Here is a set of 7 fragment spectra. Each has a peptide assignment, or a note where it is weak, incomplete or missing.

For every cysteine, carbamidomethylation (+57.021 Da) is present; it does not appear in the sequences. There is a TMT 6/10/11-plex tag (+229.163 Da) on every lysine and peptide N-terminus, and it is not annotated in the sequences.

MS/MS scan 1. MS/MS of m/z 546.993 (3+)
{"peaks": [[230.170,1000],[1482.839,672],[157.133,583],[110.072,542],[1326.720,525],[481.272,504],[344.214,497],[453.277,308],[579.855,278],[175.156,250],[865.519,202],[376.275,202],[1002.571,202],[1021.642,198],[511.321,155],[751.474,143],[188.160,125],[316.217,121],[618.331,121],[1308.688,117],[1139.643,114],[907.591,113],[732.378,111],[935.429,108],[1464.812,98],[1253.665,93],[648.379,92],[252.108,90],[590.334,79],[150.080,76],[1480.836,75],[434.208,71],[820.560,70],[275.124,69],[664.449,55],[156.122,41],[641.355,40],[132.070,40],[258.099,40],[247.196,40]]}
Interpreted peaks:
- y1, 376.275
- y3, 820.560
- y4, 907.591
- y5, 1021.642
- y5(2+), 511.321
- y6(2+), 579.855
- y7(2+), 648.379
- b1, 344.214
- b2, 481.272
- b3, 618.331
- b4, 732.378
- a1, 316.217
- a2, 453.277
- a3, 590.334
- int HN, 252.108
- int HH, 275.124
- H immonium, 110.072
- intact tag, 230.170
Rank 1: NHHNSSKK (95%)
Modifications: only the fixed ones | Molecular formula: C62[13C]12H122N19[15N]3O19 | Share of listed intensity explained: 55% | Protein match: Filaggrin (FLG, P20930) | Species: Homo sapiens | Precursor neutral mass: 1637.957 Da | Order not fixed by the main ion series: S6-K7

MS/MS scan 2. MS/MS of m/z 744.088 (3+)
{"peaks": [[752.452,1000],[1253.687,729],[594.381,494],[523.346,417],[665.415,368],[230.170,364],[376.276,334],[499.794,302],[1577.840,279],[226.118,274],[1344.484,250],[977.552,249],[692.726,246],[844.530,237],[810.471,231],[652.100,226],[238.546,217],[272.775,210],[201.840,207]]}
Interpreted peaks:
- y1, 376.276
- y2, 523.346
- y3, 594.381
- y4, 665.415
- y5, 752.452
- y7, 977.552
- b9, 1253.687
- int PQ, 226.118
- intact tag, 230.170
Rank 1: GNRVPLCINPQSAAFK (90%)
Modifications: only the fixed ones | Molecular formula: C93[13C]8H166N26[15N]2O26S | Share of listed intensity explained: 64% | Protein match: Serine/threonine-protein kinase NLK (NLK, Q9UBE8) | Species: Homo sapiens | Precursor neutral mass: 2229.242 Da | Order not fixed by the main ion series: G1-N9, P10-Q11

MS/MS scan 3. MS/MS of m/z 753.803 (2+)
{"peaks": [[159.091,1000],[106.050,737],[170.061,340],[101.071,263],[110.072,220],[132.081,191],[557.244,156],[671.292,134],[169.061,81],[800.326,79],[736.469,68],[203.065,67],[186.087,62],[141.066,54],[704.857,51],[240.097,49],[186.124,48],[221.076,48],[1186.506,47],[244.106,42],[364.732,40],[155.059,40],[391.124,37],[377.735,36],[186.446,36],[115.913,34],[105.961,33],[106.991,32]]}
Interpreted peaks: none made
Rank 1: none found
Precursor neutral mass: 1505.591 Da

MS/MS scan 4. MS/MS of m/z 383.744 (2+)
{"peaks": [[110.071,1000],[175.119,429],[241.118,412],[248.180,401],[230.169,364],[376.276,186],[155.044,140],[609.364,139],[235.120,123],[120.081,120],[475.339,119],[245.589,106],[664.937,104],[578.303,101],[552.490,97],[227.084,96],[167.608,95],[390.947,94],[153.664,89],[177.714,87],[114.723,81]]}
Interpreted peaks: none made
Rank 1: no reliable match
Precursor neutral mass: 765.473 Da

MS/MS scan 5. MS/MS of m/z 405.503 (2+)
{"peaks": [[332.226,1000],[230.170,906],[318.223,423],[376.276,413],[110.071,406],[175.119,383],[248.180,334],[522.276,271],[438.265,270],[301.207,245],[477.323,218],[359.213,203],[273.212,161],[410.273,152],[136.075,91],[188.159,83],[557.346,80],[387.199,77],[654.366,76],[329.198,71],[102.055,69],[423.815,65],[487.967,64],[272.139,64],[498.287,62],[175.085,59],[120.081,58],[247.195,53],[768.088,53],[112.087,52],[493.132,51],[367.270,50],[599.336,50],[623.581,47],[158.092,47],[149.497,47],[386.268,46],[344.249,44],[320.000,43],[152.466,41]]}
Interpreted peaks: none made
Rank 1: unidentified
Precursor neutral mass: 808.991 Da

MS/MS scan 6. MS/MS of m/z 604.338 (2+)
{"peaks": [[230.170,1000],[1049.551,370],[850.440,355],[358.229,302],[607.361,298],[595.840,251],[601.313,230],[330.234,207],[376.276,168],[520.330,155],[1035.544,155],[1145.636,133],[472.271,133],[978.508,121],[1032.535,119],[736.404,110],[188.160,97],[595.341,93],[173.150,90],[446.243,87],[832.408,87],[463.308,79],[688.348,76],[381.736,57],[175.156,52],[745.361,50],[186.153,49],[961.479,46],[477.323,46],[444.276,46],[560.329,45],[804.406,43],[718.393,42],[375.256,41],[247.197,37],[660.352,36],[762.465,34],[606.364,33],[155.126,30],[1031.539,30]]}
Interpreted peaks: none made
Rank 1: unidentified
Precursor neutral mass: 1206.661 Da

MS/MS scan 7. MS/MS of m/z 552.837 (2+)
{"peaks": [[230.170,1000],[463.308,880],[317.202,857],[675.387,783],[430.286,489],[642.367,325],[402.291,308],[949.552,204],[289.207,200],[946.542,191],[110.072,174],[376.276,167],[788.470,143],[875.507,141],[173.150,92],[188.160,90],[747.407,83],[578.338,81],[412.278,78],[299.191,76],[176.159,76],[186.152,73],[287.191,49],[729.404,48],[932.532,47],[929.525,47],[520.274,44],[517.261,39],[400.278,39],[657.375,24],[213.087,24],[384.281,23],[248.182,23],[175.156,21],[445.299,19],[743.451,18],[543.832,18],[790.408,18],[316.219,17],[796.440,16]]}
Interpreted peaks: none made
Rank 1: no reliable match
Precursor neutral mass: 1103.659 Da

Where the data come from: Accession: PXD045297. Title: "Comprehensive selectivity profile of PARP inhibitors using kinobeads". Organism: Homo sapiens. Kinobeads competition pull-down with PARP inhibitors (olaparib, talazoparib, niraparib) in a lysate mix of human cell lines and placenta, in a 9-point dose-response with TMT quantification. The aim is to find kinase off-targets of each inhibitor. Lysate mix (HEK293, K-562, placenta, HepG2) incubated with kinobeads and inhibitor dose series (30 uM start, 5-fold dilution); TMT labelled, no offline fractionation, Orbitrap LC-MS/MS. For digestion, trypsin was used.